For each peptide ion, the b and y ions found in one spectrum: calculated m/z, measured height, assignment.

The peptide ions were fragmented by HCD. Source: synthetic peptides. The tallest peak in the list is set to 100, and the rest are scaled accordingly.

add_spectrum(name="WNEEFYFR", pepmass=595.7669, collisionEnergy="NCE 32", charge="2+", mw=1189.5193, ions=[
    (175.119, 32.0, "y1"),
    (301.130, 18.0, "b2"),
    (316.663, 1.0, "y4++"),
    (322.187, 36.0, "y2"),
    (430.172, 5.0, "b3"),
    (485.251, 56.0, "y3"),
    (632.319, 100.0, "y4"),
    (761.362, 59.0, "y5"),
    (890.404, 84.0, "y6"),
    (1004.447, 78.0, "y7"),
    (1016.415, 1.0, "b7")
])

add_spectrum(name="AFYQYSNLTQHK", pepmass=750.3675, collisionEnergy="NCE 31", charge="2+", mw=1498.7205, ions=[
    (147.113, 8.0, "y1"),
    (219.113, 49.0, "b2"),
    (284.172, 33.0, "y2"),
    (382.176, 18.0, "b3"),
    (412.230, 9.0, "y3"),
    (414.222, 1.0, "y7++"),
    (495.754, 3.0, "y8++"),
    (510.235, 9.0, "b4"),
    (513.278, 28.0, "y4"),
    (559.783, 7.0, "y9++"),
    (626.362, 13.0, "y5"),
    (641.315, 26.0, "y10++"),
    (673.298, 4.0, "b5"),
    (714.849, 5.0, "y11++"),
    (740.405, 18.0, "y6"),
    (827.437, 69.0, "y7"),
    (987.457, 3.0, "b8"),
    (990.500, 100.0, "y8"),
    (1118.559, 26.0, "y9"),
    (1281.622, 27.0, "y10")
])

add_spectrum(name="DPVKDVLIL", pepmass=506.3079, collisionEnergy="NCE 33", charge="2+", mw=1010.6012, ions=[
    (132.102, 39.0, "y1"),
    (213.087, 5.0, "b2"),
    (245.186, 19.0, "y2"),
    (312.155, 10.0, "b3"),
    (327.676, 1.0, "b6++"),
    (384.219, 2.0, "b7++"),
    (440.250, 11.0, "b4"),
    (555.277, 12.0, "b5"),
    (654.346, 47.0, "b6"),
    (700.460, 2.0, "y6"),
    (767.430, 100.0, "b7"),
    (880.514, 13.0, "b8")
])

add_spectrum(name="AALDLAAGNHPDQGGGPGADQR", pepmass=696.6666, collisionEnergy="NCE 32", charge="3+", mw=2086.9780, ions=[
    (143.081, 30.0, "b2"),
    (175.119, 7.0, "y1"),
    (256.166, 17.0, "b3"),
    (303.178, 100.0, "y2"),
    (322.162, 5.0, "y6++"),
    (371.193, 48.0, "b4"),
    (418.204, 4.0, "y3"),
    (484.277, 8.0, "b5"),
    (489.242, 2.0, "y4"),
    (546.263, 4.0, "y5"),
    (555.314, 5.0, "b6"),
    (577.763, 10.0, "y12++"),
    (643.316, 12.0, "y6"),
    (646.292, 17.0, "y13++"),
    (700.337, 6.0, "y7"),
    (703.314, 5.0, "y14++"),
    (731.825, 25.0, "y15++"),
    (757.359, 7.0, "y8"),
    (767.343, 49.0, "y16++"),
    (802.862, 66.0, "y17++"),
    (814.380, 17.0, "y9"),
    (859.404, 26.0, "y18++"),
    (916.917, 30.0, "y19++"),
    (942.439, 18.0, "y10"),
    (973.459, 9.0, "y20++"),
    (1057.466, 8.0, "y11"),
    (1154.518, 70.0, "y12"),
    (1291.577, 3.0, "y13"),
    (1462.642, 2.0, "y15")
])

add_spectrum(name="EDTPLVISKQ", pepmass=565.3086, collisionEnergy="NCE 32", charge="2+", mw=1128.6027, ions=[
    (147.076, 97.0, "y1"),
    (245.077, 68.0, "b2"),
    (275.171, 53.0, "y2"),
    (346.124, 11.0, "b3"),
    (362.203, 94.0, "y3"),
    (392.750, 65.0, "y7++"),
    (443.274, 16.0, "y8++"),
    (475.287, 100.0, "y4"),
    (556.261, 6.0, "b5"),
    (574.356, 86.0, "y5"),
    (655.330, 8.0, "b6"),
    (687.440, 37.0, "y6"),
    (784.493, 89.0, "y7"),
    (885.540, 8.0, "y8"),
    (983.541, 9.0, "b9"),
    (1000.567, 5.0, "y9")
])

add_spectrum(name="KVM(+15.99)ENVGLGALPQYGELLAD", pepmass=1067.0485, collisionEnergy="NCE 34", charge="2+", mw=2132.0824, ions=[
    (134.045, 2.1, "y1"),
    (205.082, 12.9, "y2"),
    (228.171, 3.2, "b2"),
    (318.166, 8.6, "y3"),
    (375.206, 6.5, "b3"),
    (431.250, 4.3, "y4"),
    (504.249, 6.5, "b4"),
    (508.266, 9.7, "b10++"),
    (560.293, 2.1, "y5"),
    (564.808, 6.5, "b11++"),
    (613.334, 3.2, "b12++"),
    (617.314, 2.1, "y6"),
    (618.292, 7.5, "b5"),
    (677.363, 2.1, "b13++"),
    (717.360, 23.7, "b6"),
    (758.895, 10.8, "b14++"),
    (780.377, 6.5, "y7"),
    (787.406, 6.5, "b15++"),
    (851.927, 5.4, "b16++"),
    (887.466, 20.4, "b8"),
    (908.469, 3.2, "b17++"),
    (944.487, 8.6, "b9"),
    (1000.530, 3.2, "b19++"),
    (1005.489, 29.0, "y9"),
    (1015.524, 30.1, "b10"),
    (1118.573, 2.1, "y10"),
    (1128.608, 100.0, "b11"),
    (1225.661, 2.1, "b12"),
    (1353.719, 8.6, "b13")
])

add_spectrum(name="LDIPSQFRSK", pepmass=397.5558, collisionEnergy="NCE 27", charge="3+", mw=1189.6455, ions=[
    (147.113, 3.0, "y1"),
    (229.118, 13.0, "b2"),
    (234.145, 1.0, "y2"),
    (376.706, 4.0, "y6++"),
    (390.246, 3.0, "y3"),
    (425.233, 100.0, "y7++"),
    (481.775, 17.0, "y8++"),
    (537.314, 6.0, "y4"),
    (539.288, 10.0, "y9++"),
    (665.373, 7.0, "y5"),
    (752.405, 17.0, "y6"),
    (849.458, 18.0, "y7")
])